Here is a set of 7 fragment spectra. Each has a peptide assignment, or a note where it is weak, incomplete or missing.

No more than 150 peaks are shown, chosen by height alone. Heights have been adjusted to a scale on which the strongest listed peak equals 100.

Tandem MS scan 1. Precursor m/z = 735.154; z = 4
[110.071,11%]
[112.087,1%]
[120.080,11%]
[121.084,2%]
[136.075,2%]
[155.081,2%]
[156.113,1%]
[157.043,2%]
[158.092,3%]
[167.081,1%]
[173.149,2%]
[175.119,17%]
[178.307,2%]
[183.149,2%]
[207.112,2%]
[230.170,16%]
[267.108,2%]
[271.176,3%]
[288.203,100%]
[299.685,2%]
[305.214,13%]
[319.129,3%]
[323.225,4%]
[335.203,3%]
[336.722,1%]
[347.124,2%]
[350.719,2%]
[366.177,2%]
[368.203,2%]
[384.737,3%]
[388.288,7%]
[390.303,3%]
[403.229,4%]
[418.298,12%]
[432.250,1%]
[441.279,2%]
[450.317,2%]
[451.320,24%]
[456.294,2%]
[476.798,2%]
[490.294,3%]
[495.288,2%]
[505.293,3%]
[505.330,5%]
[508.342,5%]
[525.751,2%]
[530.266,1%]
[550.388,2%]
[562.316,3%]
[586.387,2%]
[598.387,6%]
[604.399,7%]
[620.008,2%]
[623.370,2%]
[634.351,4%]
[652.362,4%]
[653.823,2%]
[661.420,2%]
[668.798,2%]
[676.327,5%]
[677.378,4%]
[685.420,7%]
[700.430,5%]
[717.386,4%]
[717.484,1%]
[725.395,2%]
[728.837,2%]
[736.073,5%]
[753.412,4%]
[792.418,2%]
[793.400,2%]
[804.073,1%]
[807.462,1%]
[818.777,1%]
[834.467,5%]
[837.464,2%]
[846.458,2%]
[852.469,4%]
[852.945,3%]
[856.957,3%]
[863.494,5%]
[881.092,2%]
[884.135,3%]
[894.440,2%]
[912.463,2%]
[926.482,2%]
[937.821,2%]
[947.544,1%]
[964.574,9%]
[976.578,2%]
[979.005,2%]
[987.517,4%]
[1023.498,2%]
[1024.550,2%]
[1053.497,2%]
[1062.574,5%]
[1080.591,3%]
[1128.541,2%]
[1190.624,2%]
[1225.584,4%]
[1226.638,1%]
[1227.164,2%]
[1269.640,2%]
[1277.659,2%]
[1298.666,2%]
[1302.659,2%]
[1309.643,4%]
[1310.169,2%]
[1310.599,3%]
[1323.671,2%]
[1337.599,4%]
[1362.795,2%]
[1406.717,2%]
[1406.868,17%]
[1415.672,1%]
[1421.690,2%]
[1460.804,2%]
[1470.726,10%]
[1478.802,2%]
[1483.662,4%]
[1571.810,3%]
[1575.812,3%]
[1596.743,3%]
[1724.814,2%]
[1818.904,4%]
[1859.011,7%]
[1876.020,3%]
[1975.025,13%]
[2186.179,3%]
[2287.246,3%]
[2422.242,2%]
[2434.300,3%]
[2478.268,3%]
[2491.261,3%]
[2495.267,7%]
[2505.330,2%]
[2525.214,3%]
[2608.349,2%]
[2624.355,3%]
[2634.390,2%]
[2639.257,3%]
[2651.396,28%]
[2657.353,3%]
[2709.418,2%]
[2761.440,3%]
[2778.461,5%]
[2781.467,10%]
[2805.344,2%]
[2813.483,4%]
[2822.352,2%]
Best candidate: unassigned

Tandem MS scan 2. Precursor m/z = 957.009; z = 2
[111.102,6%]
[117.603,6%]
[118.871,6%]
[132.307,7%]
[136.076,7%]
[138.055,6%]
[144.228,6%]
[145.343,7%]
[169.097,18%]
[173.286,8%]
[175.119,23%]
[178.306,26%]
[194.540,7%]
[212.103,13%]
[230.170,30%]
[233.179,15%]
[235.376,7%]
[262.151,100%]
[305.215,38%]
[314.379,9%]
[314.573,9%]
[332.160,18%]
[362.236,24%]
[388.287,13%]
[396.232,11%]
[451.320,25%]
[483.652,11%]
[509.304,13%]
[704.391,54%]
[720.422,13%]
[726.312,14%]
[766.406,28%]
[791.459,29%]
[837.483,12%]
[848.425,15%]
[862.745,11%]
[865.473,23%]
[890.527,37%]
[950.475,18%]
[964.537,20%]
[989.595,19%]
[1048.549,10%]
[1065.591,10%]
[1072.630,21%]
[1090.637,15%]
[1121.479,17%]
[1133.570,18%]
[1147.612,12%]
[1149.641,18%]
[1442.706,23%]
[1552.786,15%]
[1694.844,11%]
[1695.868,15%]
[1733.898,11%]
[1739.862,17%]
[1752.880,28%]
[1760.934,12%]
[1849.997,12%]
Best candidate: [TMTpro]-GFQEVVTPNIFN[Deamidated]SR - high, 90%; or [TMTpro]-GFQEVVTPN[Deamidated]IFNSR - very low, 5%
Explained intensity: 32% | Cleavages seen: 8 of 13 | From protein: Threonine--tRNA ligase 1, cytoplasmic (Tars1, Q9D0R2)
Assigned peaks (first sequence):
| m/z | ion |
|---|---|
| 175.119 | y1 |
| 262.151 | y2 |
| 305.215 | cleaved tag |
| 362.236 | b1 |
| 509.304 | b2 |
| 766.406 | b4 |
| 837.483 | a5 |
| 848.425 | y7 |
| 865.473 | b5 |
| 964.537 | b6 |
| 1048.549 | y9 |
| 1065.591 | b7 |
| 1147.612 | y10 |

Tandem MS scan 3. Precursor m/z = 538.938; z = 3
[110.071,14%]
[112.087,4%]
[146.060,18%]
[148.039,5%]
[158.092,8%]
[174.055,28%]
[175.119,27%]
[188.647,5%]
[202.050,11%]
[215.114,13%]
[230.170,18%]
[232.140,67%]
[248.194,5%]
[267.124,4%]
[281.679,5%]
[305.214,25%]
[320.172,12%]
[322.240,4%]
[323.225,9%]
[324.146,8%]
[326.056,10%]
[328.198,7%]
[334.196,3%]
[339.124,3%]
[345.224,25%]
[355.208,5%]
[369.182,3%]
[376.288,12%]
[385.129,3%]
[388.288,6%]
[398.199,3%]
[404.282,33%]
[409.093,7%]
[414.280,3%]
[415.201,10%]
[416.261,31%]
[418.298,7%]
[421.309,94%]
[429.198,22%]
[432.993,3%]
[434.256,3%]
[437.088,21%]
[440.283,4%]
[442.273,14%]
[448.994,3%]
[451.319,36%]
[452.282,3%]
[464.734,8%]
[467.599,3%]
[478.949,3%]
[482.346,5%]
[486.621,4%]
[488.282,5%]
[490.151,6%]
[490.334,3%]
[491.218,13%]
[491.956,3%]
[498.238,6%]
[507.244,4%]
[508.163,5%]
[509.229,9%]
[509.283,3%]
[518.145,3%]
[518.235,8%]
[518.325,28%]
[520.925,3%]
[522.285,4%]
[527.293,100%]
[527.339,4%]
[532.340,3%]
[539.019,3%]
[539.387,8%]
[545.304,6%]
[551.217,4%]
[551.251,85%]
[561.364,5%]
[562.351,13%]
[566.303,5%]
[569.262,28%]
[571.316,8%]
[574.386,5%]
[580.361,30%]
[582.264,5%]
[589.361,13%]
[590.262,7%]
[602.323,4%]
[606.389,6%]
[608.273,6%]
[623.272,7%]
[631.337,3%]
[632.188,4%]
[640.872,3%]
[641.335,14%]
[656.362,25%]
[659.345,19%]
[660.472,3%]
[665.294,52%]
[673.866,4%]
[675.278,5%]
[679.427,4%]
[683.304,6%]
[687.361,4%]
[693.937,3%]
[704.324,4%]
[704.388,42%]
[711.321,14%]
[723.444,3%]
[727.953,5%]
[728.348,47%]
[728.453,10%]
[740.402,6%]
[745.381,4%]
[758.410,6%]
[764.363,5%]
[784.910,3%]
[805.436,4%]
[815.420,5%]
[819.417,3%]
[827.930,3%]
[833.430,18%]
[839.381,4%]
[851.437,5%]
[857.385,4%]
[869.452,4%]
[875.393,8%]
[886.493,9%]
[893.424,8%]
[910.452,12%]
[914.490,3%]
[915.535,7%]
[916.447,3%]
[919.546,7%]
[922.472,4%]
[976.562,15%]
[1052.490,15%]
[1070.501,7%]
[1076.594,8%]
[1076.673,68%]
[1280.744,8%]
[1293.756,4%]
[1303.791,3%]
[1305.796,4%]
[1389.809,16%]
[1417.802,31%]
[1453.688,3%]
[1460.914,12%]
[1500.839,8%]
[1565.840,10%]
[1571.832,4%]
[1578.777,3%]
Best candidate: [TMTpro]-VNADEVGGEALGR and an aluminium ion in place of three protons (+23.958 Da), position not fixed by the fragments - high, 90%
Assigned peaks:
| m/z | ion |
|---|---|
| 112.087 | imm R-NH3 |
| 158.092 | y1-NH3 |
| 175.119 | y1 |
| 215.114 | y2-NH3 |
| 232.140 | y2 |
| 305.214 | cleaved tag |
| 328.198 | y3-NH3 |
| 345.224 | y3 |
| 376.288 | a1 |
| 404.282 | b1 |
| 416.261 | y4 |
| 490.334 | a2 |
| 518.325 | b2 |
| 527.293 | y5-H2O |
| 545.304 | y5 |
| 561.364 | a3 |
| 589.361 | b3 |
| 602.323 | y6 |
| 641.335 | y7-H2O |
| 659.345 | y7 |
| 711.321 | b4-NH3 |
| 728.348 | b4 |
| 740.402 | y8-H2O |
| 758.410 | y8 |
| 839.381 | b5-H2O |
| 857.385 | b5 |
| 869.452 | y9-H2O |
| 1052.490 | b8-H2O |
| 1070.501 | b8 |

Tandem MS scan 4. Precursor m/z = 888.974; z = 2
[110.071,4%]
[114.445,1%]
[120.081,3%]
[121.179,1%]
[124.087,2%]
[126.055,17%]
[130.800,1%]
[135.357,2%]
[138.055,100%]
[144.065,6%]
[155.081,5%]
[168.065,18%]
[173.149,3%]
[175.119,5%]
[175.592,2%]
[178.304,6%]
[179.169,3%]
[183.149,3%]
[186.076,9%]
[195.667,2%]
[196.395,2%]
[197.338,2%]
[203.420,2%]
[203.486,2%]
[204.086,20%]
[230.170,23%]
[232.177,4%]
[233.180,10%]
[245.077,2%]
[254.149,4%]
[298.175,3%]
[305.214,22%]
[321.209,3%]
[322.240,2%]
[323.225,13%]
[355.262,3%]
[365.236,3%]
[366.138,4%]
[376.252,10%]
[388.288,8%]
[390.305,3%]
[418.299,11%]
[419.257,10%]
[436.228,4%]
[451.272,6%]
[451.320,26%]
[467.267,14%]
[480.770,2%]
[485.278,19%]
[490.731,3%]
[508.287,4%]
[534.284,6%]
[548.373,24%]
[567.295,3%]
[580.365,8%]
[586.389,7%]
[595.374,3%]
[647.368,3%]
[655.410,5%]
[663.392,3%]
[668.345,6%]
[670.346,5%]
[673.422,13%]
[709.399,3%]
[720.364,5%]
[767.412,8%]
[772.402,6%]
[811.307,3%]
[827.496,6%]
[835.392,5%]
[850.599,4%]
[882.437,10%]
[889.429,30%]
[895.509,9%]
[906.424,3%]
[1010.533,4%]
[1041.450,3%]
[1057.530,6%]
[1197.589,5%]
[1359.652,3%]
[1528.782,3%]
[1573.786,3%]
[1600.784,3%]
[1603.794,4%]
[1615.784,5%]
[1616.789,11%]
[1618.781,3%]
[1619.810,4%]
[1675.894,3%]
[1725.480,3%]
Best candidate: [+304.2071]-LC[+45.9877]TVN[+0.9840]SVEEK[+304.2071] - high, 90%
Assigned peaks:
| m/z | ion |
|---|---|
| 305.214 | cleaved tag |
| 390.305 | a1 |
| 418.299 | b1 |
| 451.320 | y1 |
| 567.295 | b2 |
| 580.365 | y2 |
| 668.345 | b3 |
| 709.399 | y3 |
| 767.412 | b4 |
| 882.437 | b5 |
| 895.509 | y5 |
| 1010.533 | y6 |
| 1197.589 | b8 |
| 1359.652 | y9 |

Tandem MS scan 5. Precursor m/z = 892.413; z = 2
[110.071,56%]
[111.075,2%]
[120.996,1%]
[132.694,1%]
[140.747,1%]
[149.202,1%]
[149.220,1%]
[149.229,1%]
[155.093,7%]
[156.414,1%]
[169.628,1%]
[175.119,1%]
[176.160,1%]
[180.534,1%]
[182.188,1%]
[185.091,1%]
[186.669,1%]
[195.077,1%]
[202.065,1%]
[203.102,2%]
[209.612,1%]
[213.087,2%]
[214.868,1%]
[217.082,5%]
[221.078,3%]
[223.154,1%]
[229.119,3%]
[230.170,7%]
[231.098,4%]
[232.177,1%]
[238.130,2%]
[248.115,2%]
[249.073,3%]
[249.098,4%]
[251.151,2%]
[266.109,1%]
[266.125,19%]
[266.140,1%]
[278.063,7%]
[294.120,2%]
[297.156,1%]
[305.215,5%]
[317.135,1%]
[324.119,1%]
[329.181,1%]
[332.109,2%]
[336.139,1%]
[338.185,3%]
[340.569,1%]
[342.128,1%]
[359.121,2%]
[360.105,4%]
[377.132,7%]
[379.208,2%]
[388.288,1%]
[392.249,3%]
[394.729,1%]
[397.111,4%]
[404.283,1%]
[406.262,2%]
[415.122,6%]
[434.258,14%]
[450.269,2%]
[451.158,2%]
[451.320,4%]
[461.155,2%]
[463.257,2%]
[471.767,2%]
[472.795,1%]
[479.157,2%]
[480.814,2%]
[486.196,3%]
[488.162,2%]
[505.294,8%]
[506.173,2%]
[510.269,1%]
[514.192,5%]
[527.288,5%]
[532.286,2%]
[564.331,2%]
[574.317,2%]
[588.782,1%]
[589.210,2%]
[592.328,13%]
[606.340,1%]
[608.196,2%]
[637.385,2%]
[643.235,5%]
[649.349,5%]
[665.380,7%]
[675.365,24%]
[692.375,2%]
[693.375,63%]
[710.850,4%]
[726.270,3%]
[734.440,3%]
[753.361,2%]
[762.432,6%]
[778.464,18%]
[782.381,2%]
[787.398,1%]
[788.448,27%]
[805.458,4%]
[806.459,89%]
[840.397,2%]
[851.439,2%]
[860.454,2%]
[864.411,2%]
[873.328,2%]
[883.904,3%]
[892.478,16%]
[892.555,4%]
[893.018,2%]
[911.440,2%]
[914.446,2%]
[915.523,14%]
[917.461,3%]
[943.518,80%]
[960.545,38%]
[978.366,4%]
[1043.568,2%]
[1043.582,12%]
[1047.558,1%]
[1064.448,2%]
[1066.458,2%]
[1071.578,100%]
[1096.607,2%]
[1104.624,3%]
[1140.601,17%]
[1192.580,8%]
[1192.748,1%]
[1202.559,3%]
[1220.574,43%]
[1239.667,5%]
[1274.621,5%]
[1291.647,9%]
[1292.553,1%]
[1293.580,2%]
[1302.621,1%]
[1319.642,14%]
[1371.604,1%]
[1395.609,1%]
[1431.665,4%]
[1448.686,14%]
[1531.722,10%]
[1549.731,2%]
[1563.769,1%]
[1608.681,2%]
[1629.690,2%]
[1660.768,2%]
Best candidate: [+304.2071]-EASTIHQC[+45.9877]VETES - high, 90%
From protein: Acyl-coenzyme A synthetase ACSM2, mitochondrial (Acsm2, Q8K0L3)
Assigned peaks:
| m/z | ion |
|---|---|
| 110.071 | imm H |
| 111.075 | imm H isotope |
| 203.102 | internal ET-CO |
| 213.087 | internal ET-H2O |
| 217.082 | y2-H2O |
| 221.078 | internal C[+45.9877]V-CO |
| 223.154 | internal IH-CO |
| 229.119 | internal VE |
| 231.098 | internal ET |
| 238.130 | internal HQ-CO |
| 249.073 | internal C[+45.9877]V |
| 251.151 | internal IH |
| 266.125 | internal HQ |
| 278.063 | internal QC[+45.9877] |
| 305.215 | cleaved tag |
| 336.139 | y3 |
| 377.132 | internal QC[+45.9877]V |
| 379.208 | internal IHQ |
| 406.262 | a1 |
| 415.122 | internal HQC[+45.9877] |
| 434.258 | b1 |
| 463.257 | b6-H2O++ |
| 505.294 | b2 |
| 506.173 | internal QC[+45.9877]VE |
| 514.192 | internal HQC[+45.9877]V |
| 527.288 | b7-H2O++ |
| 564.331 | a3 |
| 574.317 | b3-H2O |
| 592.328 | b3 |
| 665.380 | a4 |
| 675.365 | b4-H2O |
| 693.375 | b4 |
| 778.464 | a5 |
| 788.448 | b5-H2O |
| 806.459 | b5 |
| 883.904 | precursor-NH3++ |
| 915.523 | a6 |
| 943.518 | b6 |
| 978.366 | y8 |
| 1043.582 | a7 |
| 1071.578 | b7 |
| 1192.580 | a8 |
| 1202.559 | b8-H2O |
| 1220.574 | b8 |
| 1291.647 | a9 |
| 1302.621 | b9-NH3 |
| 1319.642 | b9 |
| 1431.665 | b10-NH3 |
| 1448.686 | b10 |
| 1531.722 | b11-H2O |
| 1549.731 | b11 |
| 1660.768 | b12-H2O |

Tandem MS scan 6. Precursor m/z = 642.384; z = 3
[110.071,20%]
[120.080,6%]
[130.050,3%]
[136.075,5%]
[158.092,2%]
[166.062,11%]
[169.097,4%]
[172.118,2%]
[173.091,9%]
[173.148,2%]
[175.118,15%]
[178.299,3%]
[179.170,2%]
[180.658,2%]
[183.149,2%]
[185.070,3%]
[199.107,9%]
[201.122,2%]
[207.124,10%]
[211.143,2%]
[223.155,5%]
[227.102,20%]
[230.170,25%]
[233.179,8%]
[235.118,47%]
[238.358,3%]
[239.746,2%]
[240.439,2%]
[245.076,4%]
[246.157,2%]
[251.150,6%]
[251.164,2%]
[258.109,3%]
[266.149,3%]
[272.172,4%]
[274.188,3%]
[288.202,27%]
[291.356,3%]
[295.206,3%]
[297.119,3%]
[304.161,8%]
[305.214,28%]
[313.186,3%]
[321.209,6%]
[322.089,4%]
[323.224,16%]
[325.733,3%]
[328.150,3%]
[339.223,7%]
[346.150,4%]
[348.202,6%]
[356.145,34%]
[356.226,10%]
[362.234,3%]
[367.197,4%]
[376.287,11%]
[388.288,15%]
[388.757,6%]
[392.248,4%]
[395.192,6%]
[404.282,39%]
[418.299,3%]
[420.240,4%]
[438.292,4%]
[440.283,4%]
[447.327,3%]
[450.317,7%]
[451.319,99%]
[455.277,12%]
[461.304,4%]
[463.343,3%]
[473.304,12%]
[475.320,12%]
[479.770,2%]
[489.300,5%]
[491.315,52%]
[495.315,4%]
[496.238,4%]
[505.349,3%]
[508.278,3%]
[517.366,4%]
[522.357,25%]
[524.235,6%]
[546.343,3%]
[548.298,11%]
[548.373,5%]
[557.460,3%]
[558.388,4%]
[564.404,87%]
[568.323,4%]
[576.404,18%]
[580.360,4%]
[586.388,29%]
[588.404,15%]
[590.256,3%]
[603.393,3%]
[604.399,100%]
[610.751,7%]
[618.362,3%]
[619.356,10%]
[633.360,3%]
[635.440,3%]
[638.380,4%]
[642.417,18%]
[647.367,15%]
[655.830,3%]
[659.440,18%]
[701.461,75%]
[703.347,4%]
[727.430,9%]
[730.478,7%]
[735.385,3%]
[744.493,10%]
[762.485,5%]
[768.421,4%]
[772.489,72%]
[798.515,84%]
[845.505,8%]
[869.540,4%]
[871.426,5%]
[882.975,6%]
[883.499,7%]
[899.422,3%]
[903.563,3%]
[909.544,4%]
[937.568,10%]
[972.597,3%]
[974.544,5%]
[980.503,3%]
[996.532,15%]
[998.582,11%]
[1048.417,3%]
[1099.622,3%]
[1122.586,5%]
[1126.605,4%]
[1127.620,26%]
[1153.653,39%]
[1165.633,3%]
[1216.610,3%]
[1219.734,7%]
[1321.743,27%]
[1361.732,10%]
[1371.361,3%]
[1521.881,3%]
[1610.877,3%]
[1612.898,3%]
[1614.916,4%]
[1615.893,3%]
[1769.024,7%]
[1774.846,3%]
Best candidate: [TMTpro]-VSIPAPEEPHLK[TMTpro] - very high, 99%
Explained intensity: 58% | Cleavages seen: 9 of 11 | From protein: Amino acid transporter heavy chain SLC3A1 (Slc3a1, Q91WV7)
Assigned peaks:
| m/z | ion |
|---|---|
| 110.071 | imm H |
| 169.097 | internal PA |
| 183.149 | internal IP-CO |
| 199.107 | internal PE-CO |
| 201.122 | internal SI |
| 207.124 | internal PH-CO |
| 211.143 | internal IP |
| 223.155 | internal HL-CO |
| 227.102 | internal PE |
| 235.118 | internal PH |
| 251.150 | internal HL |
| 266.149 | internal PAP |
| 305.214 | cleaved tag |
| 348.202 | internal PHL |
| 356.145 | internal PEE |
| 376.287 | a1 |
| 395.192 | internal PAPE |
| 404.282 | b1 |
| 451.319 | y1 |
| 455.277 | y5-H2O++ |
| 473.304 | b2-H2O |
| 491.315 | b2 |
| 524.235 | internal PAPEE |
| 564.404 | y2 |
| 568.323 | y7-H2O++ |
| 576.404 | a3 |
| 586.388 | b3-H2O |
| 590.256 | internal PEEPH |
| 604.399 | b3 |
| 744.493 | a5 |
| 772.489 | b5 |
| 798.515 | y4 |
| 869.540 | b6 |
| 909.544 | y5-H2O |
| 998.582 | b7 |
| 1127.620 | b8 |
| 1153.653 | y7 |
| 1321.743 | y9 |
| 1361.732 | b10 |

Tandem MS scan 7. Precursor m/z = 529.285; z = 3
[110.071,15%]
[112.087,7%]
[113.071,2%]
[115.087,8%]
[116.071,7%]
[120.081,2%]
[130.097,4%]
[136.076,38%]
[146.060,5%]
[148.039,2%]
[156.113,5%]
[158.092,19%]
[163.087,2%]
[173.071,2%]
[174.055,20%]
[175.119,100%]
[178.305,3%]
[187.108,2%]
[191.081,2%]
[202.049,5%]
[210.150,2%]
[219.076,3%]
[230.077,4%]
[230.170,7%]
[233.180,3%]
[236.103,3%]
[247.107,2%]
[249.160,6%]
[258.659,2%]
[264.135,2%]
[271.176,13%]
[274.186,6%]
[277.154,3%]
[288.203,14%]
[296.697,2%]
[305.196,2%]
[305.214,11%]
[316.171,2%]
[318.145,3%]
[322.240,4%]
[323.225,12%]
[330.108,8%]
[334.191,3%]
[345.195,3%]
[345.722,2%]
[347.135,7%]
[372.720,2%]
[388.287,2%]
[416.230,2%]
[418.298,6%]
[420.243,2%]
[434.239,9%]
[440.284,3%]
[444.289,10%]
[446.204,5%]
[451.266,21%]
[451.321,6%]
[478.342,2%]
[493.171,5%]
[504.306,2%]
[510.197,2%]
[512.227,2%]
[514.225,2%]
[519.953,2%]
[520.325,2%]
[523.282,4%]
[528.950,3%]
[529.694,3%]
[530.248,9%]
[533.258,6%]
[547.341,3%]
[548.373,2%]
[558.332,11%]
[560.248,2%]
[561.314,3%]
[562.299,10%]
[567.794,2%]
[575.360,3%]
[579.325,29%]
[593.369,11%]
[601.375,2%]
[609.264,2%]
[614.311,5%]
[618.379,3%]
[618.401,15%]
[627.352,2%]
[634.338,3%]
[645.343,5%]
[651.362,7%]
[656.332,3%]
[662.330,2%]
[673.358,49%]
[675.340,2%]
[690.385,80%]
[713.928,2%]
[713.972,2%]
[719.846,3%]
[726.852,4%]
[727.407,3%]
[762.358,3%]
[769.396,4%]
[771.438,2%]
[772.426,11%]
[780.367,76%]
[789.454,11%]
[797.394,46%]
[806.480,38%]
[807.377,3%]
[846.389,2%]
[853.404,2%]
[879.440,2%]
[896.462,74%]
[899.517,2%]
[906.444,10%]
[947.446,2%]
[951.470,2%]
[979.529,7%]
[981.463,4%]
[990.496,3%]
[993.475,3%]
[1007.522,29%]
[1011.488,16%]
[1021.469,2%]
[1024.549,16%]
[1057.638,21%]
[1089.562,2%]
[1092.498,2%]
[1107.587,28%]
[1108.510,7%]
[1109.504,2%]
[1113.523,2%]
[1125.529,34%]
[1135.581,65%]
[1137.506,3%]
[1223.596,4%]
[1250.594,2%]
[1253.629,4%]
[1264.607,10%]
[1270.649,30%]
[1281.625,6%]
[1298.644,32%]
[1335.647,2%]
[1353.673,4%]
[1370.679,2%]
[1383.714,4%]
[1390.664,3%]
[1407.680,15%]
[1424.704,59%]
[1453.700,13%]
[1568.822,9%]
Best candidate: [TMTpro]-RNDVW[Dioxidation]QYLR - high, 90%
Explained intensity: 63% | Cleavages seen: 8 of 8 | From protein: Collagen alpha-1(XVII) chain (Col17a1, Q07563)
Assigned peaks:
| m/z | ion |
|---|---|
| 112.087 | imm R-NH3 |
| 136.076 | imm Y |
| 158.092 | y1-NH3 |
| 175.119 | y1 |
| 230.077 | internal ND |
| 249.160 | internal YL-CO |
| 271.176 | y2-NH3 |
| 277.154 | internal YL |
| 288.203 | y2 |
| 305.214 | cleaved tag |
| 318.145 | internal VW[Dioxidation] |
| 347.135 | internal W[Dioxidation]Q |
| 434.239 | y3-NH3 |
| 446.204 | internal VW[Dioxidation]Q |
| 451.266 | y3 |
| 510.197 | internal W[Dioxidation]QY |
| 523.282 | precursor-H2O+++ |
| 558.332 | b2-NH3 |
| 561.314 | y4-H2O |
| 562.299 | y4-NH3 |
| 575.360 | b2 |
| 579.325 | y4 |
| 609.264 | internal VW[Dioxidation]QY |
| 673.358 | b3-NH3 |
| 690.385 | b3 |
| 771.438 | b4-H2O |
| 772.426 | b4-NH3 |
| 780.367 | y5-NH3 |
| 789.454 | b4 |
| 797.394 | y5 |
| 879.440 | y6-NH3 |
| 896.462 | y6 |
| 979.529 | a5 |
| 990.496 | b5-NH3 |
| 993.475 | y7-H2O |
| 1007.522 | b5 |
| 1011.488 | y7 |
| 1107.587 | a6 |
| 1108.510 | y8-NH3 |
| 1109.504 | y8-NH3 isotope |
| 1125.529 | y8 |
| 1135.581 | b6 |
| 1270.649 | a7 |
| 1281.625 | b7-NH3 |
| 1298.644 | b7 |

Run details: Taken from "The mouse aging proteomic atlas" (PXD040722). The sample was taken from Mus musculus. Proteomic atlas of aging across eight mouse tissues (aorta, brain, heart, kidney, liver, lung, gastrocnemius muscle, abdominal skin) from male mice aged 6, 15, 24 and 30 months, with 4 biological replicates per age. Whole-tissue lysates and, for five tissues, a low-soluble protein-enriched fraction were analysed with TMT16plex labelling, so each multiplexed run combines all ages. Tissue pulverised in liquid nitrogen; whole-tissue lysate in Laemmli buffer or low-soluble fraction after SDS/water washes; S-Trap trypsin digestion, TMT16plex labelling, high-pH RP fractionation; nano-LC C18 on Orbitrap Fusion Lumos, positive DDA. Proteins were subjected to digestion with trypsin. MS/MS acquired on Orbitrap Fusion Lumos.